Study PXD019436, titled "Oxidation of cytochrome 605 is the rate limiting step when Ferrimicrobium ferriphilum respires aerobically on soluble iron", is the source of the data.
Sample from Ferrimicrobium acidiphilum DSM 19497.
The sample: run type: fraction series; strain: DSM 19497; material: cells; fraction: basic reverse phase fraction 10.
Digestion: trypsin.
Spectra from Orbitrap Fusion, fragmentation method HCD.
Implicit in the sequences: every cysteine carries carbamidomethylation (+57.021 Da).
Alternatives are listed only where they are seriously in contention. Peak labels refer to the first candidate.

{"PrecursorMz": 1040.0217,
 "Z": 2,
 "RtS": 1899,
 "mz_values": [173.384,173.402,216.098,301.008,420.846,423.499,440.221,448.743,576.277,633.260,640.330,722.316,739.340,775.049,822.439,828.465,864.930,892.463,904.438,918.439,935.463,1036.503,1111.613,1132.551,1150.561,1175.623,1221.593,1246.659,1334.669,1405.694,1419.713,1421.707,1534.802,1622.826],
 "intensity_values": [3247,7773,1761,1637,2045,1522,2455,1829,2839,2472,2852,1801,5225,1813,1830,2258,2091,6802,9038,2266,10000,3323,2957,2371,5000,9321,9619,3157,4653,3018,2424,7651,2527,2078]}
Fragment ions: 576.277 is y5, 739.340 is y6, 935.463 is y8, 1036.503 is y9, 1150.561 is y10, 1221.593 is y11, 1334.669 is y12, 1421.707 is y13, 1534.802 is y14, 722.316 is y6-NH3, 918.439 is y8-NH3, 1132.551 is y10-H2O, 440.221 is b4-H2O, 640.330 is b6-H2O, 216.098 is int. NT
Putative IDs: {"ELNTSLSLANTPVYSNNNK": 0.99}
PTMs: none | Elemental formula: C88H143N25O33 | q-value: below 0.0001 | Protein: Periplasmic oligopeptide-binding protein (oppA, A0A0D8FXN5) | Protein positions: 107-125 | Species: Ferrimicrobium acidiphilum | Measured neutral mass: 2078.029 Da | Specificity: one end was not made by the enzyme